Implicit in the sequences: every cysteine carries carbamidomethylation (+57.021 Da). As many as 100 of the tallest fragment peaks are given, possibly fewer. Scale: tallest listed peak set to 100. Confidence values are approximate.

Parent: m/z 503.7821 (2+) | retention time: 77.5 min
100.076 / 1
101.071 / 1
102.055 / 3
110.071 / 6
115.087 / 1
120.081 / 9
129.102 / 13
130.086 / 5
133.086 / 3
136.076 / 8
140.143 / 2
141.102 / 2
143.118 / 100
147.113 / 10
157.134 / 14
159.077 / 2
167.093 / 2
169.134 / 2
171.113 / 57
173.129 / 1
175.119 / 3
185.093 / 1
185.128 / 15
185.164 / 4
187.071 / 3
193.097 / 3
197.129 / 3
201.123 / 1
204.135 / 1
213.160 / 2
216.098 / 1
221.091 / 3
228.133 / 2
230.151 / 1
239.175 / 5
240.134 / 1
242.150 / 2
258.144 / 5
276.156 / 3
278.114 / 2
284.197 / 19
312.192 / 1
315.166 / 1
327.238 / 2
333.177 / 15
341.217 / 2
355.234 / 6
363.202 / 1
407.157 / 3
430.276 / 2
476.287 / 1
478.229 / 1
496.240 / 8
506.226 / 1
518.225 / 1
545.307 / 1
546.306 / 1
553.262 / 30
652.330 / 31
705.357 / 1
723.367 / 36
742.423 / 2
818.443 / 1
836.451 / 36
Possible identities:
#1 AVLAVGYGEK 0.99
PTMs: none
Molecular formula: C46H75N11O14
Calculated monoisotopic mass: 1005.5495 Da
Explained intensity: 88%
Backbone bonds with an ion: 8 of 9
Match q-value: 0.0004
Source protein: Pro-cathepsin H (CTSH, P09668)
Organism: Homo sapiens
Observed mass: 1005.550 Da
Specificity: one end was not made by the enzyme
Identified fragments: y(1) = 147.11, y(2) = 276.16, y(3) = 333.18, y(4) = 496.24, y(5) = 553.26, y(6) = 652.33, y(7) = 723.37, y(8) = 836.45, b(2) = 171.11, b(3) = 284.20, b(4) = 355.23, y(1)-H2O = 129.10, y(1)-NH3 = 130.09, y(2)-H2O = 258.14, y(3)-H2O = 315.17, y(4)-H2O = 478.23, y(7)-H2O = 705.36, y(8)-H2O = 818.44, a(2) = 143.12, a(4) = 327.24, LA-CO internal = 157.13, GE-CO internal = 159.08, LA internal = 185.13, VL-CO internal = 185.16, GE internal = 187.07, GY-CO internal = 193.10, VL internal = 213.16, GY internal = 221.09, AVG internal = 228.13, GYG internal = 278.11, LAVG internal = 341.22, GYGE internal = 407.16, imm(E) = 102.06, imm(Y) = 136.08

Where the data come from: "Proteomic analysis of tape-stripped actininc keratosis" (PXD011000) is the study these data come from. The material is from Homo sapiens. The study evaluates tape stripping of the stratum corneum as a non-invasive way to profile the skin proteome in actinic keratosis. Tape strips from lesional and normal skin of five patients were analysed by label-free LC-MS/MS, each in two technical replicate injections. Enzymatic digestion was performed using trypsin. Measured on Q Exactive (HCD).